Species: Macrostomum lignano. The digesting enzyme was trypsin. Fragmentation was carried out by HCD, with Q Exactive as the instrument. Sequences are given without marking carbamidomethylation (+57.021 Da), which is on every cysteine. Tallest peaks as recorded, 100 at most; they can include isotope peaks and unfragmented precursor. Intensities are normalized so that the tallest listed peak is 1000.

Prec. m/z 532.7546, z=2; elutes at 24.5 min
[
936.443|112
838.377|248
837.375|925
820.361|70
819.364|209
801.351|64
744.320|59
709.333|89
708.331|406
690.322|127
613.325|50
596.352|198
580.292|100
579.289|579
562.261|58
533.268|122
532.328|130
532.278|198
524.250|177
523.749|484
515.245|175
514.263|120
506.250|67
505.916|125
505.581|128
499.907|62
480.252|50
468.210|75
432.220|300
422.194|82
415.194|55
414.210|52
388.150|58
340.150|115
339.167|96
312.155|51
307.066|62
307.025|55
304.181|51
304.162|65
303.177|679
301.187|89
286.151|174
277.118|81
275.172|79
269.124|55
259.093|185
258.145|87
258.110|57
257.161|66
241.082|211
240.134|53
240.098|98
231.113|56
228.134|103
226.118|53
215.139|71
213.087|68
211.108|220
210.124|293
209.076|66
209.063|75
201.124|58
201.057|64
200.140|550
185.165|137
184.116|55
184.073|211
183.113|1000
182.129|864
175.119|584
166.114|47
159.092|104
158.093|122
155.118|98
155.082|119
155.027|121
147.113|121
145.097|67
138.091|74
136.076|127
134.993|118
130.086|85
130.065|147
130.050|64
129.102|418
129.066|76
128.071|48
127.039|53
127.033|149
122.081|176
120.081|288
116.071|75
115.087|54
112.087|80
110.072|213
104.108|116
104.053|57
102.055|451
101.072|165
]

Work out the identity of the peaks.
{"175.119": "y1", "303.177": "y2", "432.220": "y3", "579.289": "y4", "708.331": "y5", "837.375": "y6", "936.443": "y7", "228.134": "b2", "158.093": "y1-17", "286.151": "y2-17", "414.210": "y3-18", "415.194": "y3-17", "562.261": "y4-17", "690.322": "y5-18", "819.364": "y6-18", "210.124": "b2-18", "211.108": "b2-17", "339.167": "b3-18", "340.150": "b3-17", "468.210": "b4-18", "744.320": "b6-18", "101.072": "a1", "200.140": "a2", "523.749": "precursor-18^2+", "240.098": "int. EQ-18", "241.082": "int. EE-18", "258.110": "int. EQ", "259.093": "int. EE", "277.118": "int. EF", "102.055": "immonium E", "112.087": "immonium R-17", "120.081": "immonium F", "304.181": "y2 M+1", "524.250": "precursor-18^2+ M+1", "580.292": "y4 M+1", "709.333": "y5 M+1", "820.361": "y6-18 M+1", "838.377": "y6 M+1"}

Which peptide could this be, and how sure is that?
1) QVEEFEQR: 0.99

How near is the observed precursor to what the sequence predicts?
Calculated m/z: 532.7540; error: +1.1 ppm.

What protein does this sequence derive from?
MICOS complex subunit MIC60 (BOX15_Mlig021598g1, A0A267FQU1), residues 356 to 363.

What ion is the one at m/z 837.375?
Ion y6 is the peak at m/z 837.375: the last 6 residues (EEFEQR), charge 1+.

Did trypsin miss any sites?
Count: 0.